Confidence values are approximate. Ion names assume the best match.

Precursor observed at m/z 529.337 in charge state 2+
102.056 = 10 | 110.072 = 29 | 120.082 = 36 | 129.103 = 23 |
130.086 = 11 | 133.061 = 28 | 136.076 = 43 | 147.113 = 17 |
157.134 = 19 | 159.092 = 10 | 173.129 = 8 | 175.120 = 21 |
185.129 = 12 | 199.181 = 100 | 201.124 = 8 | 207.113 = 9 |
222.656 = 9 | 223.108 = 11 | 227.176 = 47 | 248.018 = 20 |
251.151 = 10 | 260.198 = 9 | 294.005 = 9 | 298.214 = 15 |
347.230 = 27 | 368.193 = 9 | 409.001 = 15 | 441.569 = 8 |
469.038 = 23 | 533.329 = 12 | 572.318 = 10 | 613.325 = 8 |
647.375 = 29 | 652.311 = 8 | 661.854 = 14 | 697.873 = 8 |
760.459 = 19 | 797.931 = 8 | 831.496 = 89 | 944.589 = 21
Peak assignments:
147.113,y1
260.198,y2
347.230,y3
533.329,y5
647.375,y6
760.459,y7
831.496,y8
944.589,y9
227.176,b2
298.214,b3
129.103,y1-H2O
130.086,y1-NH3
199.181,a2
157.134,internal LA-CO
173.129,internal SL-CO
185.129,internal LA
201.124,internal SL
Shortlist:
  ILAINSVSLK - secure
Calculated monoisotopic mass: 1056.6543 Da; Share of listed intensity explained: 57%; Backbone bonds with an ion: 8 of 9; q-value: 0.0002; Residues whose order the peaks leave open: S6-V7

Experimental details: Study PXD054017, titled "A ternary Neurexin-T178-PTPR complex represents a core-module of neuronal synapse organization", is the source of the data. The study covers Mus musculus and Rattus norvegicus. Proteolytic enzyme: trypsin. How were the ions fragmented? By HCD.